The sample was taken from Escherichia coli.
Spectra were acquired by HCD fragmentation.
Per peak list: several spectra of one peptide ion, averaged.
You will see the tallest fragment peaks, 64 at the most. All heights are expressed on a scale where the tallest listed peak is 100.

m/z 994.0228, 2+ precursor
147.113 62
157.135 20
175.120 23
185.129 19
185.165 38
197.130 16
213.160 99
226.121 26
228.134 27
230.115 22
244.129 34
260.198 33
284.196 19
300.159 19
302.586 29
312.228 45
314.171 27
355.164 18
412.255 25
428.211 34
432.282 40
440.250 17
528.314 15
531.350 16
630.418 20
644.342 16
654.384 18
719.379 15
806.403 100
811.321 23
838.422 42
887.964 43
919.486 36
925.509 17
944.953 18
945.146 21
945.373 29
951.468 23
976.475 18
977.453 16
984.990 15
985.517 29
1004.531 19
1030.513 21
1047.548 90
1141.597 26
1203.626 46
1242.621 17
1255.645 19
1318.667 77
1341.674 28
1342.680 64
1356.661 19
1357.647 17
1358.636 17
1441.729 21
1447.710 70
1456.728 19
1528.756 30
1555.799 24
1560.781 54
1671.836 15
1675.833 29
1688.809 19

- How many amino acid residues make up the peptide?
  The peptide is 18 residues long.

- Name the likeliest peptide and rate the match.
  IVVFSVSN[Deamidated]HEEDVVTALK, probability 99%

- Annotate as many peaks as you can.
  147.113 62 y1
157.135 20 ?
175.120 23 ?
185.129 19 ?
185.165 38 a2
197.130 16 ?
213.160 99 b2
226.121 26 ?
228.134 27 ?
230.115 22 ?
244.129 34 ?
260.198 33 y2
284.196 19 ?
300.159 19 ?
302.586 29 ?
312.228 45 b3
314.171 27 int DVV
355.164 18 ?
412.255 25 ?
428.211 34 ?
432.282 40 y4
440.250 17 ?
528.314 15 b5-H2O
531.350 16 y5
630.418 20 y6
644.342 16 ?
654.384 18 ?
719.379 15 ?
806.403 100 ?
811.321 23 ?
838.422 42 y15^2
887.964 43 y16^2
919.486 36 ?
925.509 17 ?
944.953 18 ?
945.146 21 ?
945.373 29 ?
951.468 23 ?
976.475 18 ?
977.453 16 ?
984.990 15 precursor-H2O^2
985.517 29 precursor-NH3^2
1004.531 19 ?
1030.513 21 ?
1047.548 90 ?
1141.597 26 ?
1203.626 46 ?
1242.621 17 b11
1255.645 19 y11
1318.667 77 ?
1341.674 28 ?
1342.680 64 y12
1356.661 19 ?
1357.647 17 b12
1358.636 17 b12+i
1441.729 21 y13
1447.710 70 ?
1456.728 19 b13
1528.756 30 y14
1555.799 24 b14
1560.781 54 ?
1671.836 15 ?
1675.833 29 y15
1688.809 19 ?

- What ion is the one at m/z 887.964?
  The ion y16^2 gives the peak at m/z 887.964; it corresponds to the last 16 residues (VFSVSNHEEDVVTALK), charge 2+.